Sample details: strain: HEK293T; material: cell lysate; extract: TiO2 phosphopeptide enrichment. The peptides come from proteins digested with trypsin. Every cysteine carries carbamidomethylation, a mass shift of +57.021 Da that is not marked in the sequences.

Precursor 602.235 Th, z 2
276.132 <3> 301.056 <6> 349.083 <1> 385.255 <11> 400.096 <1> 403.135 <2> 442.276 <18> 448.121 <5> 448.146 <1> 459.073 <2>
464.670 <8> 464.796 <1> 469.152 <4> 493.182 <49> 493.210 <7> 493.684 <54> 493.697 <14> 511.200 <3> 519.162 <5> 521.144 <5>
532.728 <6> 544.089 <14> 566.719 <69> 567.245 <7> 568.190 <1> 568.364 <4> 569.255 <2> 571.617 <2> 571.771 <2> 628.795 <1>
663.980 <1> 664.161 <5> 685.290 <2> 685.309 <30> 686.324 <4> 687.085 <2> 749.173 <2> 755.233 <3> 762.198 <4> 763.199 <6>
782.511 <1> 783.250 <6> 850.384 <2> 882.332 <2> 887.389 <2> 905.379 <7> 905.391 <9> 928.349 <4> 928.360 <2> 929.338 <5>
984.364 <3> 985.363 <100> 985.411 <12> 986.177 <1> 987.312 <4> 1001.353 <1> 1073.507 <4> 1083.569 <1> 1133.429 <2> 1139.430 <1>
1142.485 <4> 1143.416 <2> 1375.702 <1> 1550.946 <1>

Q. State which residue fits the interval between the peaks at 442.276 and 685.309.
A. Delta = 243.033; match: tyrosine (Y) with phosphorylation (residue mass 243.030).

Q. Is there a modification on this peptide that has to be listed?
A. Yes, as follows: phosphorylation on Y4 and phosphorylation on Y5.

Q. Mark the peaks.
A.
| m/z | ion |
|---|---|
| 385.255 | y3 |
| 442.276 | y4 |
| 685.309 | y5 |
| 928.349 | y6 |
| 464.670 | y6^2+ |
| 985.363 | y7 |
| 493.182 | y7^2+ |
| 566.719 | y8^2+ |
| 276.132 | b3 |
| 519.162 | b4 |
| 762.198 | b5 |
| 301.056 | internal GY(+79.97) |
| 544.089 | internal GY(+79.97)Y(+79.97) |
| 493.684 | y7^2+ iso1 |

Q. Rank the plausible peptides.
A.
#1 AFGY(+79.97)Y(+79.97)GPLR [almost certain, 99%]

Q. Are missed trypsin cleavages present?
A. There are none.